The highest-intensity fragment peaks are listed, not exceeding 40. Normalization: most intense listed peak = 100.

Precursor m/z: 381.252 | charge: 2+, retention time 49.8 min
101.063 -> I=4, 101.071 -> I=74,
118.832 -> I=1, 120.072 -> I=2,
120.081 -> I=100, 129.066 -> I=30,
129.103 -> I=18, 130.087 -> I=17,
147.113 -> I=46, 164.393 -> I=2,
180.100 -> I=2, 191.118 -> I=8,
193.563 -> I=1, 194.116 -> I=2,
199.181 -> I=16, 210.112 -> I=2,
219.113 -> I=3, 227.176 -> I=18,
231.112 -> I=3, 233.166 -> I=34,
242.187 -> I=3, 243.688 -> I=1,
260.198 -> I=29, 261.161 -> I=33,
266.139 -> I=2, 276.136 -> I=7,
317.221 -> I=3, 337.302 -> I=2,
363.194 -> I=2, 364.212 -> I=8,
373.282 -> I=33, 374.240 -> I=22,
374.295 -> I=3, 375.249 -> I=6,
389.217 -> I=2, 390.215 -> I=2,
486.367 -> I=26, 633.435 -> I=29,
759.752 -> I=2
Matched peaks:
  147.11 y1
  260.20 y2
  373.28 y3
  486.37 y4
  243.69 y4++
  633.44 y5
  317.22 y5++
  129.07 b2
  276.14 b3
  389.22 b4
  129.10 y1-H2O
  130.09 y1-NH3
  242.19 y2-H2O
  101.07 a2
  191.12 int AF-CO
  199.18 int IL-CO
  219.11 int AF
  227.18 int IL
  233.17 int FI-CO
  261.16 int FI
  120.08 F immonium
First choice: GAFILIK
ID confidence: 99%
Modifications: none
Bond coverage: 5 of 6
Protein: Mitochondrial chaperone BCS1 (BCS1, P32839)
Observed mass: 760.489 Da
Residues the ladder does not order: G1-A2

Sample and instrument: The sample was sourced from Saccharomyces cerevisiae. Conditions of this sample: material: mitochondria; genotype: wild type; method: Orbitrap Exploris 480, DDA positive mode. Digestion: trypsin. Method used for fragmentation: HCD.